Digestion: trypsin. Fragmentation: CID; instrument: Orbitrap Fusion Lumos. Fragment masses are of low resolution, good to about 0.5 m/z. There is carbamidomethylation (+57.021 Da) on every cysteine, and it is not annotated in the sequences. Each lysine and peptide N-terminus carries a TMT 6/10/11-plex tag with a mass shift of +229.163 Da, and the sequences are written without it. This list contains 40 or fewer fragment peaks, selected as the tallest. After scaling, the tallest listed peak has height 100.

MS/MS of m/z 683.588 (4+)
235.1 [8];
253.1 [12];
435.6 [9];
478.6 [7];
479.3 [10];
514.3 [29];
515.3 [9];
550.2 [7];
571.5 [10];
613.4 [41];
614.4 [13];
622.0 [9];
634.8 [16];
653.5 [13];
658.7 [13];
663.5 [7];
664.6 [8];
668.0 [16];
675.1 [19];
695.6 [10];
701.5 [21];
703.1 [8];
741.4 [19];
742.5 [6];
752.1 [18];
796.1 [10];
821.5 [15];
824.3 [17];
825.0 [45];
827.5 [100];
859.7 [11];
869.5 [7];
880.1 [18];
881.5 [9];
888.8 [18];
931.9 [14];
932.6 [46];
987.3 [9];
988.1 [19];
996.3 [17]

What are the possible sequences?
{"NLGVQQSQGWVHYM(ox)IHEPEPH": 0.99}

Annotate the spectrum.
253.1 (y(2)) | 479.3 (y(4)) | 653.5 (y(10)^2+) | 703.1 (y(11)^2+) | 796.1 (y(12)^2+) | 824.3 (y(13)^2+) | 550.2 (y(13)^3+) | 888.8 (y(14)^2+) | 931.9 (y(15)^2+) | 622.0 (y(15)^3+) | 996.3 (y(16)^2+) | 514.3 (b(3)) | 613.4 (b(4)) | 741.4 (b(5)) | 869.5 (b(6)) | 752.1 (b(17)^3+) | 827.5 (b(19)^3+) | 859.7 (b(20)^3+) | 235.1 (y(2)-H2O) | 664.6 (b(10)^2+ or y(16)^3+) | 515.3 (b(3) 13C) | 614.4 (b(4) 13C) | 742.5 (b(5) 13C)

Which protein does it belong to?
Cyclin-dependent kinases regulatory subunit 1 (CKS1B, P61024), residues 45 to 65.

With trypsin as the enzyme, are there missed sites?
No.